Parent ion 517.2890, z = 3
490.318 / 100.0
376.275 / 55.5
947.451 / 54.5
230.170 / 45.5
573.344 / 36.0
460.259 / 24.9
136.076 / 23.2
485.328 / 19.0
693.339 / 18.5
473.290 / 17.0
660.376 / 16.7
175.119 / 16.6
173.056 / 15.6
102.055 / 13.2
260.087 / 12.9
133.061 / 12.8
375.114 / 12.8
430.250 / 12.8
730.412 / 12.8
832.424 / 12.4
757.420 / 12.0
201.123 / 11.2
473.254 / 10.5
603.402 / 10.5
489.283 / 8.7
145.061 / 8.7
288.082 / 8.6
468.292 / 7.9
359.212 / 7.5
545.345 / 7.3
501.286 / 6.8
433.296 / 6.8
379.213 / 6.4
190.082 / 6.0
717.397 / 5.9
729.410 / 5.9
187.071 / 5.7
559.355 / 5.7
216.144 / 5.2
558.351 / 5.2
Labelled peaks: 102.06 imm E; 145.06 int SG; 173.06 int GD; 201.12 int IS; 230.17 whole tag; 260.09 int SGD; 288.08 int GDD; 359.21 b1; 375.11 int SGDD; 376.28 y1; 460.26 b2; 473.29 y2-NH3; 490.32 y2; 545.35 a3; 573.34 b3; 603.40 y3; 660.38 b4; 717.40 b5; 832.42 b6; 947.45 b7
Best hit: [TMT6plex]-ETISGDDLNK[TMT6plex]
Match probability: 99%
Alternative assignments: -
Modifications: a TMT 6/10/11-plex tag on the N-terminus and a TMT 6/10/11-plex tag on K10
Elemental formula: C60[13C]8H114N14[15N]2O24
Precursor mass error: +3.3 ppm
Explained intensity: 70%
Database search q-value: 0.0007
Species: Oceanidesulfovibrio marinus
Neutral mass: 1548.845 Da

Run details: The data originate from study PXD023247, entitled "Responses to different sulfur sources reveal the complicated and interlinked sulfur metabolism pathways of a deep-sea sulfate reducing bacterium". Taxon: Oceanidesulfovibrio marinus. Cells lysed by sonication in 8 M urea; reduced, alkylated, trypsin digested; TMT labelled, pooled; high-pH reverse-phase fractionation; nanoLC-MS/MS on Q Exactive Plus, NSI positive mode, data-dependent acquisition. Conditions of this sample: run type: fraction series; strain: CS1; material: cells. Digestion protease: trypsin. Measured on Q Exactive Plus (HCD).